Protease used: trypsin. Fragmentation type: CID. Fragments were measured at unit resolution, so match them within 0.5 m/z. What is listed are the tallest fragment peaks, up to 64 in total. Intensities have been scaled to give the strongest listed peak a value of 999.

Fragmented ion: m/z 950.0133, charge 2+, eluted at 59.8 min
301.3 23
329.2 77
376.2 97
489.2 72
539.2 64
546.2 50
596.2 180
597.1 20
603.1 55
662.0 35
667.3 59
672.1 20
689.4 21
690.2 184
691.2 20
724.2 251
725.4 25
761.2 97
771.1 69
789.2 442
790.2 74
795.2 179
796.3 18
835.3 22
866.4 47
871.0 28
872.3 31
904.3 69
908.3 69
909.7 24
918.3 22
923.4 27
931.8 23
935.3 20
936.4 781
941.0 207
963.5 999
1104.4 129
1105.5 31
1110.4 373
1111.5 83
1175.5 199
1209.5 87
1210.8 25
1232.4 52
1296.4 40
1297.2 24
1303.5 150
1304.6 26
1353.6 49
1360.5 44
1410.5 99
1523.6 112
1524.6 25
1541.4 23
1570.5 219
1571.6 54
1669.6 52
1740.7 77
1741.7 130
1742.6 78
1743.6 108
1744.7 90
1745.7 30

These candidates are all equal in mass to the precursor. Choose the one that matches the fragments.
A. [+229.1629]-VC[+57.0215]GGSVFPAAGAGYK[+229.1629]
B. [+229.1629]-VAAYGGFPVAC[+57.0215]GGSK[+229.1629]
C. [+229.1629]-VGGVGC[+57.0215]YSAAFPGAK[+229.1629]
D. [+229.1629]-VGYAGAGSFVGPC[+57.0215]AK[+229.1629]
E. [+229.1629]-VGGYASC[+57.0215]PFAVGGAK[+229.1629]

A

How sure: 0.99
Identified fragments: {"329.2": "b1+", "376.2": "y1+", "489.2": "b2+", "539.2": "y2+", "546.2": "b3+", "596.2": "y3+", "597.1": "y3+ 13C", "603.1": "b4+", "667.3": "y4+", "672.1": "b5-H2O+", "690.2": "b5+", "691.2": "b5+ 13C", "724.2": "y5+", "761.2": "a6+", "771.1": "b6-H2O+", "789.2": "b6+", "790.2": "b6+ 13C", "795.2": "y6+", "796.3": "y6+ 13C", "866.4": "y7+", "908.3": "a7+", "918.3": "b7-H2O+", "936.4": "b7+", "941.0": "precursor-H2O++", "963.5": "y8+", "1104.4": "b9+", "1105.5": "b9+ 13C", "1110.4": "y9+", "1111.5": "y9+ 13C", "1175.5": "b10+", "1209.5": "y10+", "1232.4": "b11+", "1296.4": "y11+", "1303.5": "b12+", "1304.6": "b12+ 13C", "1353.6": "y12+", "1360.5": "b13+", "1410.5": "y13+", "1523.6": "b14+", "1524.6": "b14+ 13C", "1570.5": "y14+", "1571.6": "y14+ 13C"}